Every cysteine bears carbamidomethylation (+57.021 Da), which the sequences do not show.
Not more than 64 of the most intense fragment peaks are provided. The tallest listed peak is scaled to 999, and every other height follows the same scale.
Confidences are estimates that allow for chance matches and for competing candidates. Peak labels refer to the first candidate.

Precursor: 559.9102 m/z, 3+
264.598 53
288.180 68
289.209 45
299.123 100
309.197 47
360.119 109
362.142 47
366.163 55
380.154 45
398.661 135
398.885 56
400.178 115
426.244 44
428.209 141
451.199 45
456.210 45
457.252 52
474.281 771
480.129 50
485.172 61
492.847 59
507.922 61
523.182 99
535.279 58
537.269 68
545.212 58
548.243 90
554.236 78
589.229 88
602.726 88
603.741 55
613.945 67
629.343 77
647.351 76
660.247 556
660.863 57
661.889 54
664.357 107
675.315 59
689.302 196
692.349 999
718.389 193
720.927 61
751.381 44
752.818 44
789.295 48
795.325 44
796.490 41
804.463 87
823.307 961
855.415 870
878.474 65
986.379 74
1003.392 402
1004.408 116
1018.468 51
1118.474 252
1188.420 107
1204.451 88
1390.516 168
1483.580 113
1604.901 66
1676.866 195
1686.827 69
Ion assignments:
y3 +WLR	474.281
y4 +W(diox)	692.349
y5 +Y	855.415
y5(2+)	428.209
y6 +Y	1018.468
y9(2+) +PM(ox)D	689.302
b4	545.212
b5 +D	660.247
b6 +Y	823.307
b7 +Y	986.379
b8 +W(diox)	1204.451
b8(2+)	602.726
b9 +W	1390.516
y3-NH3	457.252
y4-NH3	675.315
p-NH3(3+)	554.236
int. PM(ox)D	360.119
int. PM(ox)DY	523.182
Ranking: {"YHPM(ox)DYYW(diox)WLR": "probable"}
PTMs: oxidation on M4 and dioxidation on W8; Monoisotopic mass: 1676.7082 Da; Error: +0.3 ppm; Share of listed intensity explained: 58%; Bond coverage: 7 of 10; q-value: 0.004; Taxon: Mus musculus; Order not fixed by the main ion series: Y1-H2, P3-M4, L10-R11

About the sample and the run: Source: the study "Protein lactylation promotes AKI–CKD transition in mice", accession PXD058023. The sample comes from Mus musculus. Recorded for this sample: material: kidney. Digestion protease: trypsin. The instrument was timsTOF Pro. Multiply charged fragments may be listed at their singly charged m/z, since the data were charge-deconvoluted.